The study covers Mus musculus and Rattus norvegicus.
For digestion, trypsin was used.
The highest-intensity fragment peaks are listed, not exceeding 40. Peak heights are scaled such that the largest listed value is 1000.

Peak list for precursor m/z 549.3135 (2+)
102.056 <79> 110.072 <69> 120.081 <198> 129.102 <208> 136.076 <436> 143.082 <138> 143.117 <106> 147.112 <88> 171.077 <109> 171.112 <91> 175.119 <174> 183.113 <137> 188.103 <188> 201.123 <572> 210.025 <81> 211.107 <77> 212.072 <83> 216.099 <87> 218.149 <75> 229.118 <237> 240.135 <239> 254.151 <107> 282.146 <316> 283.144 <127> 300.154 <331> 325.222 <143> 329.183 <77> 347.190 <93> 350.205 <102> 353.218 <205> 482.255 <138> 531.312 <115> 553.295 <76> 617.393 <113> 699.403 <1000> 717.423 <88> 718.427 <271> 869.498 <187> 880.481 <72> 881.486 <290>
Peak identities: 102.056 -> a1, 129.102 -> y1-18, 143.082 -> internal-AA, 143.117 -> internal-VA-28, 147.112 -> y1, 171.112 -> internal-VA, 201.123 -> a2, 211.107 -> b2-18, 218.149 -> y2, 229.118 -> b2, 240.135 -> internal-PAA, 282.146 -> b3-18, 300.154 -> b3, 329.183 -> y3-18, 347.190 -> y3, 350.205 -> y7^2, 353.218 -> internal-PAAI, 531.312 -> y5, 553.295 -> internal-PAAIEA, 699.403 -> y7, 869.498 -> y9, 880.481 -> b9
Proposed peptide: EVAVPAAIEAK (confidence 0.99)
Modified residues: none | Mass error: -0.3 ppm | Matched intensity: 61% | Cleavages seen: 7 of 10 | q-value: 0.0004 | Order not shown by the fragments: E1-V2, P5-A6, A7-I8